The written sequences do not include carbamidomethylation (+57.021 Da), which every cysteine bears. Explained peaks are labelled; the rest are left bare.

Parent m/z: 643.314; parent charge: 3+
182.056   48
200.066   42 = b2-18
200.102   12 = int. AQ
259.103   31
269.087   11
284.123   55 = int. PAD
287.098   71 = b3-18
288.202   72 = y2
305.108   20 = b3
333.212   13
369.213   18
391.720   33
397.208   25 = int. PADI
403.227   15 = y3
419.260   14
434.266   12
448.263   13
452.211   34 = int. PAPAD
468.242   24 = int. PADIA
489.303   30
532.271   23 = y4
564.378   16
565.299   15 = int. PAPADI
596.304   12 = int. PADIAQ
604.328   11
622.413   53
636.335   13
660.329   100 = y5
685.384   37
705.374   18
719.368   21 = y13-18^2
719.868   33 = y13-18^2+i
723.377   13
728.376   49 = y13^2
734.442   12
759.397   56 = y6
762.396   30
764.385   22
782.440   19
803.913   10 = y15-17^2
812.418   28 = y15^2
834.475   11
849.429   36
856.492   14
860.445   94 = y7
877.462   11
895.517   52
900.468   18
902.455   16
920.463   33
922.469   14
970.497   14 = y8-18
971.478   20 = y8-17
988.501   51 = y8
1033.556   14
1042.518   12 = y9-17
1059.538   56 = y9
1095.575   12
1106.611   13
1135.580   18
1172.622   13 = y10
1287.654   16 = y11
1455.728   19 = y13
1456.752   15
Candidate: [+43.0058]-SSSPAPADIAQTVQEDLR
Confidence: 0.99
Cleavages seen: 12 of 17; Protein: Ras GTPase-activating protein-binding protein 1 (G3BP1, Q13283); Location: 230-247; Organism: Homo sapiens; Residues the ladder does not order: S1-S3, P4-A5, P6-A7, L17-R18

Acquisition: The sample was sourced from Homo sapiens. The protease here was trypsin. Fragmented by HCD.